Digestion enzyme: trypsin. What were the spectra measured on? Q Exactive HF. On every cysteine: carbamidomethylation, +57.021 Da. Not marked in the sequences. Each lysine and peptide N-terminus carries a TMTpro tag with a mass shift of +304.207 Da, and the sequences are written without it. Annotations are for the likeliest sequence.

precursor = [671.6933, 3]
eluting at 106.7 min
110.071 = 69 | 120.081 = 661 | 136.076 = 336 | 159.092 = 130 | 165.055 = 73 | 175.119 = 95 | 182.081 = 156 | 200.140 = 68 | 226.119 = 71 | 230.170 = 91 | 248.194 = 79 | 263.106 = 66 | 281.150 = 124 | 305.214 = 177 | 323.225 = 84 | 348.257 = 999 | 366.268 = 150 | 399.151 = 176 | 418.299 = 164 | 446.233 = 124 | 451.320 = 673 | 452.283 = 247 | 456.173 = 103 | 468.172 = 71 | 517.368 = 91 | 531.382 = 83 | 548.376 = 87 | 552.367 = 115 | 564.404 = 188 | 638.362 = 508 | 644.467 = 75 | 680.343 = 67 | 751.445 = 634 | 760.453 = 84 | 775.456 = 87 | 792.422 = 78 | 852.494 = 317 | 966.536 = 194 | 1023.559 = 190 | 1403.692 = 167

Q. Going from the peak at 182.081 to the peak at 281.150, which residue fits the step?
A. Gap 99.069: valine (V), residue mass 99.068.

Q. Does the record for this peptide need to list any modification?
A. None.

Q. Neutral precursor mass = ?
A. 2012.058 Da, found by subtracting 1.00728 from the m/z and multiplying the difference by 3.

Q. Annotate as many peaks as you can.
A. 182.081 -> y(1)+ | 281.150 -> y(2)+ | 452.283 -> b(1)+ | 638.362 -> b(2)+ | 751.445 -> b(3)+ | 852.494 -> b(4)+ | 966.536 -> b(5)+ | 1023.559 -> b(6)+ | 1403.692 -> b(10)-H2O+ | 399.151 -> int(PDAD) | 120.081 -> immonium F | 136.076 -> immonium Y | 159.092 -> immonium W | 305.214 -> intact tag

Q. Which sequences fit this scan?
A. FWITNGPDADVLVVY 99%

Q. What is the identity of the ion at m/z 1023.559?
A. m/z: 1023.559 | Ion: b(6)+ | Description: the first 6 residues (FWITNG), charge 1+

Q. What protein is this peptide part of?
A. Isovaleryl-CoA dehydrogenase, mitochondrial (Ivd, P12007), residues 195 to 209.

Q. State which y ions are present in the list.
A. y1 and y2.

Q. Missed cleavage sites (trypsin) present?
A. There are none.